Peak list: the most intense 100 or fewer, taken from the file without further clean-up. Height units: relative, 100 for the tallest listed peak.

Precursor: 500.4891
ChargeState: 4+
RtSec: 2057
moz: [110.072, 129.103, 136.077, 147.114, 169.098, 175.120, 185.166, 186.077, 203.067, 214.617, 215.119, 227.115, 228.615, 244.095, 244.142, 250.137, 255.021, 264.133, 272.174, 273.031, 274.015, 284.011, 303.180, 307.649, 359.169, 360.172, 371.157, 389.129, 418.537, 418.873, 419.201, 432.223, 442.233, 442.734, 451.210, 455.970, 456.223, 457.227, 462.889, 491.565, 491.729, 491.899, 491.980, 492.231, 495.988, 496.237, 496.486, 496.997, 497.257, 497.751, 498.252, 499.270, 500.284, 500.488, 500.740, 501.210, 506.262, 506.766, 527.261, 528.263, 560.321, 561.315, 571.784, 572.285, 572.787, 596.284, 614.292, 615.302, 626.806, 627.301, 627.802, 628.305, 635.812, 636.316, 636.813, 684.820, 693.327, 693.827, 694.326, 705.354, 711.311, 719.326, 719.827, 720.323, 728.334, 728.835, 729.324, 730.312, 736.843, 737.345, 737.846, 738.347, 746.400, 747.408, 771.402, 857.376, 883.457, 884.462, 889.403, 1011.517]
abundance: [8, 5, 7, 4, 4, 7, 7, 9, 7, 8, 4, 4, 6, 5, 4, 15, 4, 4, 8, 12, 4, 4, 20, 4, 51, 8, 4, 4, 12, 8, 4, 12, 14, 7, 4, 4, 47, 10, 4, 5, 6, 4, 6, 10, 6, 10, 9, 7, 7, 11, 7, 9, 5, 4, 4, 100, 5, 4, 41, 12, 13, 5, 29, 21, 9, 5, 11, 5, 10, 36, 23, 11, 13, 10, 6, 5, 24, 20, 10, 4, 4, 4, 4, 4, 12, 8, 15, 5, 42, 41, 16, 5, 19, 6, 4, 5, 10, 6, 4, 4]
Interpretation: SRDPASDQMQHWKEQR (prob. 99%)
Modifications: none; Calculated monoisotopic mass: 1997.9126 Da; Precursor error: +7.3 ppm; Bonds covered: 14 of 15; Protein match: Catalase (CAT, P04040); Organism: Homo sapiens; Precursor neutral mass: 1997.927 Da; Order not shown by the fragments: S1-R2
Explained peaks: immonium H = 110.07; int(PA) = 169.10; y1 = 175.12; int(SD) = 203.07; b2-NH3 = 227.12; b4²⁺ = 228.62; int(DQ) = 244.10; b2 = 244.14; b5²⁺ = 264.13; y2 = 303.18; b6²⁺ = 307.65; b3 = 359.17; b3 iso1 = 360.17; int(DPAS) = 371.16; y3 = 432.22; y6²⁺ = 442.23; y6²⁺ iso1 = 442.73; b4 = 456.22; b4 iso1 = 457.23; y11³⁺ = 491.57; y11³⁺ iso1 = 491.90; precursor-H2O⁴⁺ = 495.99; precursor-NH3⁴⁺ = 496.24; precursor-NH3⁴⁺ iso1 = 496.49; y7-H2O²⁺ = 497.26; y7-NH3²⁺ = 497.75; y7-NH3²⁺ iso1 = 498.25; precursor⁴⁺ = 500.49; precursor⁴⁺ iso1 = 500.74; y7²⁺ = 506.26; y7²⁺ iso1 = 506.77; b5 = 527.26; b5 iso1 = 528.26; y4 = 560.32; y8²⁺ = 571.78; int(WKEQ) = 572.29; b6-H2O = 596.28; b6 = 614.29; y9-H2O²⁺ = 626.81; y9-NH3²⁺ = 627.30; y9-NH3²⁺ iso1 = 627.80; y9-NH3²⁺ iso2 = 628.31; y9²⁺ = 635.81; y9²⁺ iso1 = 636.32; y9²⁺ iso2 = 636.81; y10-NH3²⁺ = 684.82; y10²⁺ = 693.33; y10²⁺ iso1 = 693.83; y10²⁺ iso2 = 694.33; b7-H2O = 711.31; y11-NH3²⁺ = 728.33; y11-NH3²⁺ iso1 = 728.84; b7 = 729.32; y11²⁺ = 736.84; y11²⁺ iso1 = 737.35; y11²⁺ iso2 = 737.85; y11²⁺ iso3 = 738.35; y5 = 746.40; y5 iso1 = 747.41; b8 = 857.38; y6 = 883.46; y6 iso1 = 884.46; y7 = 1011.52

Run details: Organism(s): Homo sapiens. Note that fragmentation was by HCD.